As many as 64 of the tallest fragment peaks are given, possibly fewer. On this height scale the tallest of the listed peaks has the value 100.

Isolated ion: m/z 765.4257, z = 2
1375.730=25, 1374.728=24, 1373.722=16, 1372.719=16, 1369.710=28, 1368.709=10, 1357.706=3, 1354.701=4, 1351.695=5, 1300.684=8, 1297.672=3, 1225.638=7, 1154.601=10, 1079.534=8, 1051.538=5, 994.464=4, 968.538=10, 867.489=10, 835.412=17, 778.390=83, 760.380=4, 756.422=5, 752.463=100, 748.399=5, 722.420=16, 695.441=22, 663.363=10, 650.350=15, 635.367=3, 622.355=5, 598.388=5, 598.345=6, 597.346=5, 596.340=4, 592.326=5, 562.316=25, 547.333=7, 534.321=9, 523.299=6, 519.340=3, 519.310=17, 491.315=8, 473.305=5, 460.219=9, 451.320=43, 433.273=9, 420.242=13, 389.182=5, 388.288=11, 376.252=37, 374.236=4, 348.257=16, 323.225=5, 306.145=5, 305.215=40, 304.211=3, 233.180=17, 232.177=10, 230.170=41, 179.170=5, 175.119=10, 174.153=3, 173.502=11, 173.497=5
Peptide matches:
1. [+304.2071]-AGETDGPFK[+304.2071] | 0.99
Matched intensity: 53%
Bonds covered: 8 of 8
Protein: Mannose-P-dolichol utilization defect 1 protein (Mpdu1, A6HFS6)
Position in protein: 2-10
Species: Rattus norvegicus
Fragment matches:
305.215: whole tag
348.257: a1
376.252: b1
433.273: b2
451.320: y1
534.321: a3
562.316: b3
598.388: y2
635.367: a4
663.363: b4
695.441: y3
752.463: y4
756.422: precursor-H2O^2
760.380: b5-H2O
778.390: b5
835.412: b6
867.489: y5
968.538: y6
1051.538: a8
1079.534: b8
1154.601: y8

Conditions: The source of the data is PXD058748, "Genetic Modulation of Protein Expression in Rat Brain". The sample was sourced from Rattus norvegicus. The sample: material: whole brain. The enzyme used for digestion was trypsin. MS2 spectra: HCD, acquired on Orbitrap Fusion.